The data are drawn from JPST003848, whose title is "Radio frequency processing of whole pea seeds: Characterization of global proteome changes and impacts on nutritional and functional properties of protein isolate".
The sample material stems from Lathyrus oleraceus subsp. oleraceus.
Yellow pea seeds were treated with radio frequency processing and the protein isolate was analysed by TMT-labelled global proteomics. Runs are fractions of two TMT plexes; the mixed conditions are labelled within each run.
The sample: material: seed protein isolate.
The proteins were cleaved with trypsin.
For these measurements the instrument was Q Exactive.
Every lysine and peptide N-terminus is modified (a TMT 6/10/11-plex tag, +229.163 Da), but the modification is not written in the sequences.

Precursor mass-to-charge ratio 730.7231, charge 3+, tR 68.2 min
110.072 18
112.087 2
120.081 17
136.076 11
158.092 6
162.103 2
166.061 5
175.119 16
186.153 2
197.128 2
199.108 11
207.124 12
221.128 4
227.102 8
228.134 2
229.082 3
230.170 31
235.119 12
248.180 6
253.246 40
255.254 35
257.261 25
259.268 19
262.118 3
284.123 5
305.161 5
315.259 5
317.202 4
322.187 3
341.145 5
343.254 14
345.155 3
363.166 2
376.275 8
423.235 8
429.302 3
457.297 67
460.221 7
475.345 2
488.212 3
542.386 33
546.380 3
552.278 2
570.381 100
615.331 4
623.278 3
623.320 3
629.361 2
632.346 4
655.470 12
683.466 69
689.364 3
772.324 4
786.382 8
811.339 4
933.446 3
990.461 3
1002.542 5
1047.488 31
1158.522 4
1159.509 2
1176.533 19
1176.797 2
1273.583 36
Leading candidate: LNLLPHPEGGFYAETFR (confident, 99%)
Elemental formula: C100[13C]4H153N24[15N]O27 | Theoretical neutral mass: 2189.1472 Da | Species: Pisum sativum | Measured neutral mass: 2189.147 Da | Residues the ladder does not order: P5-H6
Peaks accounted for:
110.072 18 imm H
112.087 2 imm R-NH3
120.081 17 imm F
136.076 11 imm Y
158.092 6 y1-NH3
162.103 2 ?
166.061 5 ?
175.119 16 y1
186.153 2 ?
197.128 2 ?
199.108 11 internal-PE-CO
207.124 12 internal-PH-CO
221.128 4 ?
227.102 8 internal-PE
228.134 2 internal-NL
229.082 3 ?
230.170 31 tag ion
235.119 12 internal-PH
248.180 6 ?
253.246 40 ?
255.254 35 ?
257.261 25 ?
259.268 19 ?
262.118 3 internal-GGF
284.123 5 internal-PEG
305.161 5 y2-NH3
315.259 5 a1
317.202 4 ?
322.187 3 y2
341.145 5 internal-PEGG
343.254 14 b1
345.155 3 ?
363.166 2 ?
376.275 8 ?
423.235 8 y3
429.302 3 a2
457.297 67 b2
460.221 7 ?
475.345 2 ?
488.212 3 internal-PEGGF
542.386 33 a3
546.380 3 ?
552.278 2 y4
570.381 100 b3
615.331 4 ?
623.278 3 ?
623.320 3 y5
629.361 2 b10++
632.346 4 ?
655.470 12 a4
683.466 69 b4
689.364 3 ?
772.324 4 ?
786.382 8 y6
811.339 4 ?
933.446 3 y7
990.461 3 y8
1002.542 5 ?
1047.488 31 y9
1158.522 4 y10-H2O
1159.509 2 y10-NH3
1176.533 19 y10
1176.797 2 ?
1273.583 36 y11